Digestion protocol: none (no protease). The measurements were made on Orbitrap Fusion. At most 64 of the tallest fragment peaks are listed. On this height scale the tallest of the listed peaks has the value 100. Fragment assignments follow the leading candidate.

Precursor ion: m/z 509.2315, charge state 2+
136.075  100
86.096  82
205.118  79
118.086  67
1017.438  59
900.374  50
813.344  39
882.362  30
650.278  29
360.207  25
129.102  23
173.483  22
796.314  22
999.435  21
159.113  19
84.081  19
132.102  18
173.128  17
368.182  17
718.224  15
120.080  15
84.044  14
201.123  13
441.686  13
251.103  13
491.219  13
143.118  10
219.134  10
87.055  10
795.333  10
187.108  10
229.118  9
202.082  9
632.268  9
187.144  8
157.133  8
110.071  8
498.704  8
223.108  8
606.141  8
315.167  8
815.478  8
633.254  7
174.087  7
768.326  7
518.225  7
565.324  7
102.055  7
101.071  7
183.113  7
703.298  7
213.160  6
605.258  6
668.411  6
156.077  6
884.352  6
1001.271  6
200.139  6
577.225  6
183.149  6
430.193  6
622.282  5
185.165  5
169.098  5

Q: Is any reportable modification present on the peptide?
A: None.

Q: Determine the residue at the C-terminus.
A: Valine (V).

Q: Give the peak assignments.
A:
* 118.086 = y1 +V
* 205.118 = y2 +S
* 368.182 = y3 +Y
* 703.298 = y6 +DGY
* 202.082 = b2 +NS
* 315.167 = b3 +L
* 430.193 = b4 +D
* 650.278 = b6 +GY
* 813.344 = b7 +Y
* 900.374 = b8 +S
* 187.108 = y2-H2O
* 632.268 = b6-H2O
* 633.254 = b6-NH3
* 795.333 = b7-H2O
* 796.314 = b7-NH3
* 882.362 = b8-H2O
* 87.055 = a1
* 174.087 = a2
* 622.282 = a6
* 173.128 = internal SL-CO
* 183.113 = internal SL-H2O
* 201.123 = internal SL
* 223.108 = internal YS-CO
* 229.118 = internal LD
* 251.103 = internal YS
* 86.096 = L/I immonium
* 136.075 = Y immonium

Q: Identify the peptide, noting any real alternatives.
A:
1) NSLDGYYSV: 0.99

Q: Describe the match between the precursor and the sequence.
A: The error is +3.3 ppm, given a calculated m/z of 509.2298.

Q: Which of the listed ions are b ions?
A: b2, b3, b4, b6, b7 and b8.

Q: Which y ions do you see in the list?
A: y1, y2, y3 and y6.

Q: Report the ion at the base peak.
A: It is Y immonium at m/z 136.075: the immonium ion of tyrosine.